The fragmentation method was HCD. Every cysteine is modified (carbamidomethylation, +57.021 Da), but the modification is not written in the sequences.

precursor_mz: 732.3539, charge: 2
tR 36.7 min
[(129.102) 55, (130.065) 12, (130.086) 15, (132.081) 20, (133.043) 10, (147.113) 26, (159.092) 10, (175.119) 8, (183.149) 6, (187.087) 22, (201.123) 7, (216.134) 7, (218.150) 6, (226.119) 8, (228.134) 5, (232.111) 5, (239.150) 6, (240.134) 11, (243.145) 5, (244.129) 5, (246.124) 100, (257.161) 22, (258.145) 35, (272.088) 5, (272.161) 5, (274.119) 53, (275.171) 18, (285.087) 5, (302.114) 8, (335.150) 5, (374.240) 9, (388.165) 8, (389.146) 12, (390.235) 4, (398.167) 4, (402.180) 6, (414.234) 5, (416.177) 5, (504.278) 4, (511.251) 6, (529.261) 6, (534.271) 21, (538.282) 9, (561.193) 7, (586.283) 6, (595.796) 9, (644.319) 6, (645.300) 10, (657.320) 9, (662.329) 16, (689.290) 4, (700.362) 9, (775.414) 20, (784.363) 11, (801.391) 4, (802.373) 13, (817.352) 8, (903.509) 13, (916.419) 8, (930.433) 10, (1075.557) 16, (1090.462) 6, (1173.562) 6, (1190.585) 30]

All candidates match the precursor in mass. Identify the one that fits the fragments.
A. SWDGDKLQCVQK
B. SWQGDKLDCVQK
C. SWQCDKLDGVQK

It's A: SWDGDKLQCVQK.

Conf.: 99%
Peak annotations:
y1: 147.113
y2: 275.171
y3: 374.240
y4: 534.271
y5: 662.329
y6: 775.414
y7: 903.509
y9: 1075.557
y9 2+: 538.282
y10: 1190.585
y10 2+: 595.796
b2: 274.119
b3: 389.146
b5: 561.193
b6: 689.290
b7: 802.373
b8: 930.433
b9: 1090.462
y1-H2O: 129.102
y1-NH3: 130.086
y2-H2O: 257.161
y2-NH3: 258.145
y5-NH3: 645.300
y10-NH3: 1173.562
b7-H2O: 784.363
a2: 246.124
DK-CO internal: 216.134
VQ internal: 228.134
DK internal: 244.129
WD internal: 302.114
QCV internal: 388.165
LQC internal: 402.180
GDKL internal: 414.234
DGDK internal: 416.177
imm C(cam): 133.043
imm W: 159.092